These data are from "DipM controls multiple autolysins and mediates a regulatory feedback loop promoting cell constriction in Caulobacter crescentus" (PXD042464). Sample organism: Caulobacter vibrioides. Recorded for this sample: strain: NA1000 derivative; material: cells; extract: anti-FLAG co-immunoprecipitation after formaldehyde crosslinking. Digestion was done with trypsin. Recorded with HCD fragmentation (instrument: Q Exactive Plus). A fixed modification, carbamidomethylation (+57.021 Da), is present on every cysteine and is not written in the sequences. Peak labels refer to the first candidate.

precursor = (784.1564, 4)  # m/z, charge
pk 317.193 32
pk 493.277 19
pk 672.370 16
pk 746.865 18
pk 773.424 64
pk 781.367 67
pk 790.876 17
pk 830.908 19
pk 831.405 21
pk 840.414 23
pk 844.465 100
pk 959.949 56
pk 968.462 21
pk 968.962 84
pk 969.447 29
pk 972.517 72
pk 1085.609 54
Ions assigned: {"y3 +AAR": 317.193, "y6 +NQI": 672.370, "y7 +T": 773.424, "y8 +A": 844.465, "y9 +Q": 972.517, "y10 +I": 1085.609, "b14++": 746.865, "b19++": 968.462, "b15-H2O++": 781.367, "b16-H2O++": 830.908, "b16-NH3++": 831.405, "b19-NH3++": 959.949}
First choice: QTHGARPWAGIDMASVAADIIQATNQIAAR
How sure: strong, 90%
PTMs: none
Formula: C134H217N43O42S
Monoisotopic mass: 3132.5887 Da
Precursor error: +2.5 ppm
Explained intensity: 76%
Bonds covered: 8 of 29
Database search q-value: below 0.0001
Taxon: Caulobacter vibrioides
Measured neutral mass: 3132.596 Da
Residues the ladder does not order: Q1-A14, S15-D19, N25-I27, A28-R30